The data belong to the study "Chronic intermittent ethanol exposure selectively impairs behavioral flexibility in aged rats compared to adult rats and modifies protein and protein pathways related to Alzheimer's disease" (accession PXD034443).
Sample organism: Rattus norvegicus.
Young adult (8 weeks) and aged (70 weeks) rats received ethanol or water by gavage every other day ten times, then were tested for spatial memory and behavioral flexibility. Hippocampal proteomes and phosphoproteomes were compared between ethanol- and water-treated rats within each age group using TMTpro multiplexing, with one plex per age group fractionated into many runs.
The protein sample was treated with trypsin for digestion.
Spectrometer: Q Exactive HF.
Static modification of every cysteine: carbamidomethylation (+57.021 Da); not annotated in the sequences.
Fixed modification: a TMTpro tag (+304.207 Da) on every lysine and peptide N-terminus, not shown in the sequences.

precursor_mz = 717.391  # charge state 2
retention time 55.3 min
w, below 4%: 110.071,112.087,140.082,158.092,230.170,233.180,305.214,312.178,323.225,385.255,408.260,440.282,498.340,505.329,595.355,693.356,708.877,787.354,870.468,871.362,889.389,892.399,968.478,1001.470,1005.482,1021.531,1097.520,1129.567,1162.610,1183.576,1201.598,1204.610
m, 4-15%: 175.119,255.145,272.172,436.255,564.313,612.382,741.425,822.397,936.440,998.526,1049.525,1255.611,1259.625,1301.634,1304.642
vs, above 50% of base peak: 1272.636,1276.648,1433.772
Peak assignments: y1 +R (175.119); y2 +P (272.172); y3 +I (385.255); y4 +L (498.340); y5 +N (612.382); y6 +E (741.425); y7 +E (870.468); y8 +Q (998.526); b1 +M (436.255); b2 +Q (564.313); b3 +E (693.356); b4 +E (822.397); b5 +N (936.440); b6 +L (1049.525); b7 +I (1162.610); y1-NH3 (158.092); y2-NH3 (255.145); y5-NH3 (595.355); a1 (408.260); a6 (1021.531); precursor-NH3(2+) (708.877); precursor (1433.772); imm R-NH3 (112.087); cleaved tag (305.214)
Call: MQEENLIPR (prob. 99%)
Mods: only the fixed ones | Elemental formula: C55[13C]7H105N15[15N]2O19S | Theoretical neutral mass: 1432.7669 Da | Backbone bonds with an ion: 8 of 8 | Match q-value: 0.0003 | Protein match: Leucine-rich PPR motif-containing protein, mitochondrial (Lrpprc, Q5SGE0) | Protein positions: 980-988 | Precursor neutral mass: 1432.767 Da | Order not fixed by the main ion series: none